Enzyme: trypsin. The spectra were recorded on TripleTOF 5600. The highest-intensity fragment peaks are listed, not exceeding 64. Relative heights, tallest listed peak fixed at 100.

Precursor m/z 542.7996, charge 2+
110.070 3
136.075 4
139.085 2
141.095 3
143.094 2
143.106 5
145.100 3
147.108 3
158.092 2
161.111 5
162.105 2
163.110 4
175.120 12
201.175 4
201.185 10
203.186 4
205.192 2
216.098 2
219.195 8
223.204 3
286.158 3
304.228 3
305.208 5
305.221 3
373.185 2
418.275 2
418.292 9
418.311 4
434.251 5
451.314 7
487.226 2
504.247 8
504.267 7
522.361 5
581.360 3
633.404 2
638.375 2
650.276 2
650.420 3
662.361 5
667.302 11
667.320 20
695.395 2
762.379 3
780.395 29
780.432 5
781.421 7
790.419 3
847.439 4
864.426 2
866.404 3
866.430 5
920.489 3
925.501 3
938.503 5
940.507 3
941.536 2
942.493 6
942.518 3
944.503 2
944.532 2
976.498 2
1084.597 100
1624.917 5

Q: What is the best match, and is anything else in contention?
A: [+304.2054]-IYGGSQR (very high)

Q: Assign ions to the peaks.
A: [(175.120, "y1 +R"), (504.247, "y5"), (667.302, "y6 +Y"), (418.292, "b1 +[+304.2054]-I"), (581.360, "b2 +Y"), (638.375, "b3 +G"), (695.395, "b4 +G"), (158.092, "y1-NH3"), (373.185, "y3-NH3"), (487.226, "y5-NH3"), (650.276, "y6-NH3"), (1084.597, "precursor"), (136.075, "Y immonium"), (305.208, "tag ion")]

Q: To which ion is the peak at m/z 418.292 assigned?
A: The peak at m/z 418.292 comes from b1, that is, the first residue (I), charge 1+.

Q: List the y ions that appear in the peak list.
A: y1, y5 and y6.

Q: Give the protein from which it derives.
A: Uncharacterized protein (Ahy_B05g074091, A0A444YXV8), residues 219 to 225 (not unique: other genes encoding it, 2).